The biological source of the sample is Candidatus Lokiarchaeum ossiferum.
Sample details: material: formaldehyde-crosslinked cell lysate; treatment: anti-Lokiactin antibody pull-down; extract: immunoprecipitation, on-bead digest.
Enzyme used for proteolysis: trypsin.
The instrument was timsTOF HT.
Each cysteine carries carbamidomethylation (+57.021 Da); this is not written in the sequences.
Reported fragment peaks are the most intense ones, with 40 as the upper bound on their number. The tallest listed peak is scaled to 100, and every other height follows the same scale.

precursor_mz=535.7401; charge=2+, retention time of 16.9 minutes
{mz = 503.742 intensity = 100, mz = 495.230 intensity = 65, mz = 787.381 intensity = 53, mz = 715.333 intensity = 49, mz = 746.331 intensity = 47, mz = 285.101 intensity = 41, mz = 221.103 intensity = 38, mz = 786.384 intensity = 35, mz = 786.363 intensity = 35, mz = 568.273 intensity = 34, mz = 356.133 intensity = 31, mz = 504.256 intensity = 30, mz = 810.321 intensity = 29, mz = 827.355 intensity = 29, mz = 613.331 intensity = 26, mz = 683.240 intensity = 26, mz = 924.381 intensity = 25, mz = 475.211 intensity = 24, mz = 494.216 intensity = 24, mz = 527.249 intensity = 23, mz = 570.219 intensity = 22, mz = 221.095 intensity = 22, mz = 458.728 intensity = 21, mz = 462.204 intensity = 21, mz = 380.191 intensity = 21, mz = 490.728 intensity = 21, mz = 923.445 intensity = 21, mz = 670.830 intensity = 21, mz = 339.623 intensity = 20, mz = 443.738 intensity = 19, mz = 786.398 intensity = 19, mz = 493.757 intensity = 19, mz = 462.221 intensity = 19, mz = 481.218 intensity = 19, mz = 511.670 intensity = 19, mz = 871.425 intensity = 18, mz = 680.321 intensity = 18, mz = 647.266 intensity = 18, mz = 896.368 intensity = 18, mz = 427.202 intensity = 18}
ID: M[Oxidation]HAFSGYNK
Match confidence: 0.99
Runners-up: none
Formula: C47H67N13O14S
Theoretical neutral mass: 1069.4651 Da
Explained intensity: 40%
Cleavages seen: 7 of 8
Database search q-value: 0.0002
From protein: Uncharacterized protein (NEF87_004662, A0ABY6HXX8)
Location: 297-305
Species: Candidatus Lokiarchaeum
Neutral mass: 1069.466 Da
Stretches of unproven order: S5-G6
Marked peaks:
221.103 b2-CH4SO
285.101 b2
356.133 b3
462.221 y8 2+
503.742 p-CH4SO 2+
568.273 y5
647.266 b6
715.333 y6
786.384 y7
810.321 b7
896.368 a8
923.445 y8
924.381 b8